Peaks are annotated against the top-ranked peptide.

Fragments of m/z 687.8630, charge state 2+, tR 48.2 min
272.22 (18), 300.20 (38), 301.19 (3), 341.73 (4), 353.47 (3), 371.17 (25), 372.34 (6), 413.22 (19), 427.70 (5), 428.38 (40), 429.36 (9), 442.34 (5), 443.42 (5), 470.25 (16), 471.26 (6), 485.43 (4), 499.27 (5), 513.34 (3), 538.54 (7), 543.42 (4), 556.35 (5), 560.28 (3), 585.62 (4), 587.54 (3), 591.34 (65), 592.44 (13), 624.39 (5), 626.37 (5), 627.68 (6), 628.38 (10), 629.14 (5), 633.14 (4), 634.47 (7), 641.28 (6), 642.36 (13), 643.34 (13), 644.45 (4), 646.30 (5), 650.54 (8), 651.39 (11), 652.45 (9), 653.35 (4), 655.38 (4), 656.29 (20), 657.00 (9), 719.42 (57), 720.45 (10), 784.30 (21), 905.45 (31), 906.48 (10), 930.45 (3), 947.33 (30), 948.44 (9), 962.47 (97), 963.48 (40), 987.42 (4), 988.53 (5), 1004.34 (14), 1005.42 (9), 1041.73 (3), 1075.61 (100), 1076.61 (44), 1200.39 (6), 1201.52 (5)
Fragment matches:
  371.17 y3
  428.38 y4
  591.34 y5
  719.42 y6
  905.45 y7
  962.47 y8
  1075.61 y9
  300.20 b2
  413.22 b3
  470.25 b4
  656.29 b5
  784.30 b6
  947.33 b7
  1004.34 b8
  930.45 b7-17
  987.42 b8-17
  272.22 a2
  442.34 a4
  628.38 a5
  372.34 y3 iso1
  429.36 y4 iso1
  471.26 b4 iso1
  592.44 y5 iso1
  720.45 y6 iso1
  906.48 y7 iso1
  948.44 b7 iso1
  963.48 y8 iso1
  1005.42 b8 iso1
  1076.61 y9 iso1
Shortlist:
  [Carbamidomethyl]-IELGWQYGPVR, probability 65%
  IE[Carbamidomethyl]LGWQYGPVR, probability 5%
The site of the modification is ambiguous.

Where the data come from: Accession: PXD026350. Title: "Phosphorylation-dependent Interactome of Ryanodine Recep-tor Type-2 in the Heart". Origin (species): Mus musculus. The study maps proteins that bind the cardiac ryanodine receptor RyR2 in mouse ventricles and asks how phosphorylation at serine 2814 changes these interactions. Wild-type ventricular lysates were pulled down with anti-RyR2 antibody, IgG isotype control or beads only. Parallel anti-RyR2 pull-downs were done from wild-type, S2814A (non-phosphorylatable) and S2814D (phosphomimetic) knock-in mice. Conditions of this sample: material: heart ventricle lysate; treatment: anti-RyR2 antibody. Protease for the digest: trypsin. Mass spectrometer: LTQ Orbitrap Discovery. Fragmentation method: CID. The fragment scans are low resolution (about ±0.5 m/z).